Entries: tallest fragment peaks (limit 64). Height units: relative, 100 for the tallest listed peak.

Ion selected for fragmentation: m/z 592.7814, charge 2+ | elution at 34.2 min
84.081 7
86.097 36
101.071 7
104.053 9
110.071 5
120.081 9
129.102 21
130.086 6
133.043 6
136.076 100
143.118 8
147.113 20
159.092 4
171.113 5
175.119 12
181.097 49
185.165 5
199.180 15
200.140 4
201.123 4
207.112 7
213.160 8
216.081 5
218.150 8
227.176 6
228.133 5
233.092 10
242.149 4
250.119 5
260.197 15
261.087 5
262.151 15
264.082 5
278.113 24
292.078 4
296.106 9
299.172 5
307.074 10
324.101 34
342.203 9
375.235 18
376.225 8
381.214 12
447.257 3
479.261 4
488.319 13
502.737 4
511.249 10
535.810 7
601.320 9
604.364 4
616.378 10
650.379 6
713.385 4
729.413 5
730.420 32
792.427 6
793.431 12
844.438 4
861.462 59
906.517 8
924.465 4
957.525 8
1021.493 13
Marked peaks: 175.12 -> y1 +R, 262.15 -> y2 +S, 375.24 -> y3 +L, 488.32 -> y4 +I, 616.38 -> y5 +Q, 730.42 -> y6 +N, 861.46 -> y7 +M, 1021.49 -> y8 +C[+57.0215], 511.25 -> y8++, 324.10 -> b2 +YC[+57.0215], 844.44 -> y7-NH3, 502.74 -> y8-NH3++, 296.11 -> a2, 199.18 -> internal-IL-CO, 201.12 -> internal-LS, 227.18 -> internal-IL, 242.15 -> internal-QI, 264.08 -> internal-C[+57.0215]M-CO, 292.08 -> internal-C[+57.0215]M, 86.10 -> imm(L/I), 101.07 -> imm(Q), 104.05 -> imm(M), 133.04 -> imm(C(cam)), 136.08 -> imm(Y)
Suggested sequence: YC[+57.0215]MNQILSR
Conf.: very strong, 99%
Modifications: carbamidomethylation on C2
Matched intensity: 54%
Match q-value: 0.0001
From protein: DUF8206 domain-containing protein (PSYICH_LOCUS11019, A0A9P0CYN2)
Protein's organism: Psylliodes chrysocephalus
Residues whose order the peaks leave open: none

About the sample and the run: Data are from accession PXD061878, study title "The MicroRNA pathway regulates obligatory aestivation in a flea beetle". Origin (species): Psylliodes chrysocephalus. Experimental condition: material: whole body, adult females (pool of 4). Enzymatic digestion was performed using trypsin. Acquired on Q Exactive with HCD.